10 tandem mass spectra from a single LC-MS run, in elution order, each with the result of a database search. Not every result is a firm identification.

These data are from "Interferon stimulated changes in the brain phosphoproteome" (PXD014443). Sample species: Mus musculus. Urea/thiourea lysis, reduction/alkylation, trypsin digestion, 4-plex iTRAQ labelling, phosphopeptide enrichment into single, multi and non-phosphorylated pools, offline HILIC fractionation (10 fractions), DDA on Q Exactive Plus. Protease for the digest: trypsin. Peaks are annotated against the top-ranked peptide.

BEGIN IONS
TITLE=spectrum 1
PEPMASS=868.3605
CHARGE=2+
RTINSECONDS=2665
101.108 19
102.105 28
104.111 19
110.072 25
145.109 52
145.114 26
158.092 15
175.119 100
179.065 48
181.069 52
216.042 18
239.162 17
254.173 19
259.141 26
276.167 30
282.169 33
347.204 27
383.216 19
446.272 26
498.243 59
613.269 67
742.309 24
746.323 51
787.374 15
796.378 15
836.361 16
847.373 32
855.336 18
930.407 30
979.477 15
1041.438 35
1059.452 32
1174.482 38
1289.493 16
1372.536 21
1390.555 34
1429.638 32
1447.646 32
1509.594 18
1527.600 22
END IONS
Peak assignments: {"immonium H": 110.072, "tag ion": 145.109, "y1-NH3": 158.092, "y1": 175.119, "immonium Y(ph)": 216.042, "a1": 254.173, "y2-NH3": 259.141, "y2": 276.167, "b1": 282.169, "y3": 347.204, "b2": 383.216, "y4": 446.272, "b3": 498.243, "b4": 613.269, "b5": 742.309, "y6": 746.323, "precursor-CH4SO++": 836.361, "y7": 847.373, "y8-CH4SO": 930.407, "y9-CH4SO": 1059.452, "y10-CH4SO": 1174.482, "y12-CH4SO": 1390.555}
Likeliest peptide: (+144.10)-HTDDEM(+15.99)TGY(+79.97)VATR
Probability correct: 0.85
Lower-ranked matches: (+144.10)-HTDDEM(+15.99)T(+79.97)GYVATR, 0.15

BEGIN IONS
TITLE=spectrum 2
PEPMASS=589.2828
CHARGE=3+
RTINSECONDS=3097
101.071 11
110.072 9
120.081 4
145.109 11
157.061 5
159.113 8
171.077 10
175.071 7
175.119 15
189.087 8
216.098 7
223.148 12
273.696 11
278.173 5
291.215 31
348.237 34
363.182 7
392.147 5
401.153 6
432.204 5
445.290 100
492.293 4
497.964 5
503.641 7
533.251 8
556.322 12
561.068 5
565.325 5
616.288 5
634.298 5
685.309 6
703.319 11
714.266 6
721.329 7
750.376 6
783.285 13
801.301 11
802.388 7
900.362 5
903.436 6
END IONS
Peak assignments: {"immonium Q": 101.071, "tag ion": 145.109, "int(SS-H2O)": 157.061, "int(TS-H2O)": 171.077, "int(SS)": 175.071, "int(TS)": 189.087, "int(SQ)": 216.098, "y3++": 223.148, "y1": 291.215, "y2": 348.237, "b2": 363.182, "b3-H3PO4": 432.204, "y3": 445.290, "b4-H3PO4": 533.251, "y4-NH3": 556.322, "b5-H3PO4": 634.298, "b5-H2O": 714.266, "b6-H3PO4": 721.329, "b6-H2O": 801.301, "b7-H2O": 900.362}
Likeliest peptide: (+144.10)-AM(+15.99)S(+79.97)TTSVTSSQPGK(+144.10)
Probability correct: 0.85
Lower-ranked matches: (+144.10)-AM(+15.99)ST(+79.97)TSVTSSQPGK(+144.10), 0.10

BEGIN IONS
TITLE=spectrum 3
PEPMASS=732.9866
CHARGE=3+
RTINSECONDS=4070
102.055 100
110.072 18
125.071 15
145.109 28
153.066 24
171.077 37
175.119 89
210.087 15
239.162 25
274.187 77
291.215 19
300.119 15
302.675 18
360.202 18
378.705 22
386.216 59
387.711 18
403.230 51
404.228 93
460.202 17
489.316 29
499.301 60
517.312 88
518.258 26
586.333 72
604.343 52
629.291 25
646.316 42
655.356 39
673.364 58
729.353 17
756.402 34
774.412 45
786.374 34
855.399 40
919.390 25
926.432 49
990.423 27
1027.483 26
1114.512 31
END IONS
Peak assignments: {"immonium E": 102.055, "tag ion": 145.109, "y1": 175.119, "y2": 274.187, "b3-H2O": 386.216, "y3": 403.230, "b3": 404.228, "y8-H3PO4++": 460.202, "a4": 489.316, "b4-H2O": 499.301, "b4": 517.312, "y4": 518.258, "b5-H2O": 586.333, "b5": 604.343, "y5-NH3": 629.291, "y5": 646.316, "b6-H2O": 673.364, "y6-CH4SO": 729.353, "b7-H2O": 774.412, "y7-CH4SO": 786.374, "y8-H3PO4": 919.390, "y9-H3PO4": 990.423}
Likeliest peptide: (+144.10)-SATLSSTESTAS(+79.97)GM(+15.99)QDEVR
Probability correct: 0.80
Lower-ranked matches: (+144.10)-SATLSS(+79.97)TESTASGM(+15.99)QDEVR, 0.10; (+144.10)-SATLSST(+79.97)ESTASGM(+15.99)QDEVR, 0.05

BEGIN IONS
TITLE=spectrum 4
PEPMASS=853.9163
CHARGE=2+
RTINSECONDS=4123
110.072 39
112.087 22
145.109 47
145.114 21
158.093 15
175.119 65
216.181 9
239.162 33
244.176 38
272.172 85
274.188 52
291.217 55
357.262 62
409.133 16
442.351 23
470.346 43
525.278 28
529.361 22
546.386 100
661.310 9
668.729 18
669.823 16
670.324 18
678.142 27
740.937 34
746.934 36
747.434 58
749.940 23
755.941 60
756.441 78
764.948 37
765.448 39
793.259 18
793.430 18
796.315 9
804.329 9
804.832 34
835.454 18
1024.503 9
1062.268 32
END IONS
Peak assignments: {"immonium H": 110.072, "immonium R-NH3": 112.087, "tag ion": 145.109, "y1-NH3": 158.093, "y1": 175.119, "a1": 216.181, "b1": 244.176, "y2": 272.172, "b2": 357.262, "a3": 442.351, "b3": 470.346, "y5-H3PO4": 525.278, "y8-H3PO4": 835.454}
Likeliest peptide: (+144.10)-VLLHS(+79.97)PGRPSS(+79.97)PR
Probability correct: 0.90
Lower-ranked matches: (+144.10)-VLLHS(+79.97)PGRPS(+79.97)SPR, 0.10

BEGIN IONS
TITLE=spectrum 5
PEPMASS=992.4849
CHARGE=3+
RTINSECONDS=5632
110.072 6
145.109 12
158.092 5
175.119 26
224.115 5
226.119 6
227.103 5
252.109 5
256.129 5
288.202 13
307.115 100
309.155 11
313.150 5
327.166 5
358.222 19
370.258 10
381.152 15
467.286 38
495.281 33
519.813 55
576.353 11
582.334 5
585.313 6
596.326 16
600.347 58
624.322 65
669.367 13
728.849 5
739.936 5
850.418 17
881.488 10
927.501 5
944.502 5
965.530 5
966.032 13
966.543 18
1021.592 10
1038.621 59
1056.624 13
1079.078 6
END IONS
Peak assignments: {"immonium H": 110.072, "tag ion": 145.109, "y1-NH3": 158.092, "y1": 175.119, "int(NH-CO)": 224.115, "int(PGA)": 226.119, "int(EP)": 227.103, "int(NH)": 252.109, "int(PAS)": 256.129, "y2": 288.202, "int(PSQ)": 313.150, "int(PGAT)": 327.166, "b2": 358.222, "int(PK(+144.10))": 370.258, "int(NHE)": 381.152, "a3": 467.286, "b3": 495.281, "y8-H3PO4++": 519.813, "y9-H3PO4++": 576.353, "y5-H2O": 582.334, "a4": 596.326, "y5": 600.347, "b4": 624.322, "y6-H3PO4": 669.367, "b14-H3PO4++": 728.849, "b6": 850.418, "y8-H3PO4": 1038.621}
Likeliest peptide: (+144.10)-VNHEPEPASGAS(+79.97)PGATIPK(+144.10)S(+79.97)PSQLR
Probability correct: 0.50
Lower-ranked matches: (+144.10)-VNHEPEPAS(+79.97)GASPGATIPK(+144.10)S(+79.97)PSQLR, 0.35; other, 0.15

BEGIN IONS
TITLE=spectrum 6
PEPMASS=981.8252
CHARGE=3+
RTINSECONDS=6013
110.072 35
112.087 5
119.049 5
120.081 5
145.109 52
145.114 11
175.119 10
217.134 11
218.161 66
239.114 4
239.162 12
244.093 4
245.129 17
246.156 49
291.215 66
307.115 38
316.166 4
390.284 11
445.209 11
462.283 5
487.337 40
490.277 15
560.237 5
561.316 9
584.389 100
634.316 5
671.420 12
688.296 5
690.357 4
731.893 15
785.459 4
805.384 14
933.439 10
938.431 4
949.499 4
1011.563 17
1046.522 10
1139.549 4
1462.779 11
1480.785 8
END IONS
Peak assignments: {"immonium H": 110.072, "immonium R-NH3": 112.087, "immonium F": 120.081, "tag ion": 145.109, "int(PF-CO)": 217.134, "a1": 218.161, "int(HT)": 239.114, "int(DQ)": 244.093, "int(PF)": 245.129, "b1": 246.156, "y1": 291.215, "int(PFA)": 316.166, "y2": 390.284, "int(PFAE)": 445.209, "a3": 462.283, "y3": 487.337, "b3": 490.277, "int(PFAED)": 560.237, "b4": 561.316, "y4": 584.389, "y5": 671.420, "int(PFAEDQ)": 688.296, "b5": 690.357, "y12-H3PO4++": 731.893, "y6": 785.459, "b6": 805.384, "b7": 933.439, "y8": 1011.563, "b8": 1046.522, "y12-H3PO4": 1462.779}
Likeliest peptide: (+144.10)-TPFAEDQLHTVPERS(+79.97)PENSPPVK(+144.10)
Probability correct: 0.95
Lower-ranked matches: none found

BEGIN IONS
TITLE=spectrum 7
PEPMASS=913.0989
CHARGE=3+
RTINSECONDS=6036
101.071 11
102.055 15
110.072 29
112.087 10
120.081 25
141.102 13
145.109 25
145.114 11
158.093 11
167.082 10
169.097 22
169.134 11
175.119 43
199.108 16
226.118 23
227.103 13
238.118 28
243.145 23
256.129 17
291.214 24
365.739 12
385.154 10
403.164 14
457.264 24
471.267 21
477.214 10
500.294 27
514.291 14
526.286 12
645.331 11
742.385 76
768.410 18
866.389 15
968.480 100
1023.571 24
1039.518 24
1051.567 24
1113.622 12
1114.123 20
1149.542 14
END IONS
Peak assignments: {"immonium E": 102.055, "immonium R-NH3": 112.087, "immonium F": 120.081, "int(PA-CO)": 141.102, "tag ion": 145.109, "y1-NH3": 158.093, "int(PA)": 169.097, "y1": 175.119, "int(PE-CO)": 199.108, "int(PGA)": 226.118, "int(PE)": 227.103, "int(PAS-H2O)": 238.118, "int(PAS)": 256.129, "int(PASM(+15.99))": 403.164, "b3-H3PO4": 457.264, "y5": 471.267, "b7++": 477.214, "b9-H3PO4++": 526.286, "y7": 645.331, "y8": 742.385, "b6-H3PO4": 768.410, "b6": 866.389, "y10": 968.480, "y11": 1039.518, "b9-H3PO4": 1051.567, "b9": 1149.542}
Likeliest peptide: (+144.10)-SRS(+79.97)PVDSPVPASM(+15.99)FAPEPSSPGAAR
Probability correct: 0.80
Lower-ranked matches: (+144.10)-S(+79.97)RSPVDSPVPASM(+15.99)FAPEPSSPGAAR, 0.05

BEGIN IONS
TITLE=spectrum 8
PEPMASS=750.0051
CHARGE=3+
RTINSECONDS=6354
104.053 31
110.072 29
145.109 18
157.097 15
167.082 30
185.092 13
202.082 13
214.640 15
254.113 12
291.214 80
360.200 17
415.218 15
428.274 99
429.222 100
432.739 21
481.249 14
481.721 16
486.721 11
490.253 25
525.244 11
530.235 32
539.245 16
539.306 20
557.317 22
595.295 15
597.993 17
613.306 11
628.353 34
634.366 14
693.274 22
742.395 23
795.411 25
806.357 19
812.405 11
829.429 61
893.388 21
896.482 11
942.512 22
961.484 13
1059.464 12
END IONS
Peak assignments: {"immonium M": 104.053, "immonium H": 110.072, "tag ion": 145.109, "int(PS-CO)": 157.097, "int(PS-H2O)": 167.082, "int(PS)": 185.092, "int(SN)": 202.082, "y2++": 214.640, "y1": 291.214, "b2": 360.200, "y6++": 415.218, "y2": 428.274, "b3-H3PO4": 429.222, "y3-H2O": 539.306, "y3": 557.317, "b5-H3PO4": 613.306, "y4": 628.353, "b5-H2O": 693.274, "y5": 742.395, "b6-H2O": 806.357, "y6-NH3": 812.405, "y6": 829.429, "b7-H3PO4": 893.388, "y7": 942.512}
Likeliest peptide: (+144.10)-TNS(+79.97)PSIS(+79.97)PSMLSNAEHK(+144.10)
Probability correct: 0.85
Lower-ranked matches: (+144.10)-TNS(+79.97)PSISPS(+79.97)MLSNAEHK(+144.10), 0.05; (+144.10)-TNS(+79.97)PS(+79.97)ISPSMLSNAEHK(+144.10), 0.05

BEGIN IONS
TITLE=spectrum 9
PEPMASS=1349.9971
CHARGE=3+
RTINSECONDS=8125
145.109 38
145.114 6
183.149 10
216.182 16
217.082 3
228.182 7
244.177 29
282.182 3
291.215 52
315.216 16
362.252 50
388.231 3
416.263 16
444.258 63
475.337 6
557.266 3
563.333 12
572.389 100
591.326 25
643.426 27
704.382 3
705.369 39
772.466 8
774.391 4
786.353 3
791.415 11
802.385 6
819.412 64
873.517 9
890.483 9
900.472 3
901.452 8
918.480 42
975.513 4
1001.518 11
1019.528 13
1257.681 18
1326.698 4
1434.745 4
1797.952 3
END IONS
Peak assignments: {"tag ion": 145.109, "a1": 216.182, "int(SE)": 217.082, "b1": 244.177, "int(APL)": 282.182, "y1": 291.215, "b2": 315.216, "y2": 362.252, "int(K(+144.10)D)": 388.231, "a3": 416.263, "b3": 444.258, "y3": 475.337, "a4": 563.333, "y4": 572.389, "b4": 591.326, "y5": 643.426, "b5": 705.369, "y6": 772.466, "y13++": 786.353, "a6": 791.415, "b6-NH3": 802.385, "b6": 819.412, "y7": 873.517, "a7": 890.483, "b7-H2O": 900.472, "b7-NH3": 901.452, "b7": 918.480, "b8-H2O": 1001.518, "b8": 1019.528, "y11": 1257.681, "y12-H3PO4": 1326.698}
Likeliest peptide: (+144.10)-VAEFNNVTPLSEEEVTSVK(+144.10)DM(+15.99)S(+79.97)PSAETEAPLAK(+144.10)
Probability correct: 0.80
Lower-ranked matches: (+144.10)-VAEFNNVTPLS(+79.97)EEEVTSVK(+144.10)DM(+15.99)SPSAETEAPLAK(+144.10), 0.05; (+144.10)-VAEFNNVTPLSEEEVTS(+79.97)VK(+144.10)DM(+15.99)SPSAETEAPLAK(+144.10), 0.05

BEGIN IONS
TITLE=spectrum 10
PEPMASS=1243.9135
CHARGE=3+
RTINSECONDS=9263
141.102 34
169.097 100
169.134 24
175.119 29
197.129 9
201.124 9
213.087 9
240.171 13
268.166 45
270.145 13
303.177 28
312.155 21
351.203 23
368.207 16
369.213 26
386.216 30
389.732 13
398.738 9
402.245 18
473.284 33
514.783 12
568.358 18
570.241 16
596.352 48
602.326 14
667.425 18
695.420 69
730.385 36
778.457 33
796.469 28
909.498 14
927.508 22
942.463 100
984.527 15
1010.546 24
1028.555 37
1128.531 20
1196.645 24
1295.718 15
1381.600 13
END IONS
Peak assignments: {"int(PA-CO)": 141.102, "int(PA)": 169.097, "int(VP-CO)": 169.134, "y1": 175.119, "int(VP)": 197.129, "int(VT)": 201.124, "int(PD)": 213.087, "int(PAV)": 268.166, "int(TPA)": 270.145, "y2": 303.177, "int(PVD)": 312.155, "b3-H2O": 368.207, "int(TPAV)": 369.213, "b3": 386.216, "y3": 402.245, "y4": 473.284, "a5": 568.358, "int(PVDEE)": 570.241, "b5": 596.352, "y5": 602.326, "a6": 667.425, "b6": 695.420, "y6": 730.385, "b7-H2O": 778.457, "b7": 796.469, "b8-H2O": 909.498, "b8": 927.508, "y8": 942.463, "b9-H2O": 1010.546, "b9": 1028.555, "y10": 1128.531, "b11": 1196.645, "b12": 1295.718}
Likeliest peptide: (+144.10)-GPSPLVTMTPAVPAVT(+79.97)PVDEESSDGEPDQEAVQR
Probability correct: 0.40
Lower-ranked matches: (+144.10)-GPSPLVTMTPAVPAVTPVDEESS(+79.97)DGEPDQEAVQR, 0.25; (+144.10)-GPSPLVTMTPAVPAVTPVDEES(+79.97)SDGEPDQEAVQR, 0.20